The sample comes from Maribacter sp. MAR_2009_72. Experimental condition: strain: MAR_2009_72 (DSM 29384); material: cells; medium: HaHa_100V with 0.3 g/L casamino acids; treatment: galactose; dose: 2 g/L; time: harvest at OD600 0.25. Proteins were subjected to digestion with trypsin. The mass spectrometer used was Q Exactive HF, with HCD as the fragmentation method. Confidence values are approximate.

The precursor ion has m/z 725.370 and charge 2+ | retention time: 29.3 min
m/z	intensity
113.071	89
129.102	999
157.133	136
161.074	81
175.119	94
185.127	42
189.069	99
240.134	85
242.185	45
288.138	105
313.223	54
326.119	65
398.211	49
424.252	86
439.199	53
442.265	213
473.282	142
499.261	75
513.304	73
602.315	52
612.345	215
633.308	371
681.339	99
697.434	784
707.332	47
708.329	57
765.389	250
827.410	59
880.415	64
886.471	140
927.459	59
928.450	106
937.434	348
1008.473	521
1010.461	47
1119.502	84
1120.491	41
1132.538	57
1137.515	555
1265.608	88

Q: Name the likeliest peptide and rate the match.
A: ALKEAGDYEGLQR
Certainty: 99%
Lower-ranked matches: none

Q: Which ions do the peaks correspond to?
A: 157.133 a2, 175.119 y1, 185.127 b2, 242.185 internal-LK, 313.223 b3, 424.252 b4-18, 442.265 b4, 473.282 y4, 513.304 b5, 633.308 y11^2, 681.339 y12-17^2, 765.389 y6, 880.415 y7, 937.434 y8, 1008.473 y9, 1119.502 y10-18, 1120.491 y10-17, 1137.515 y10, 1265.608 y11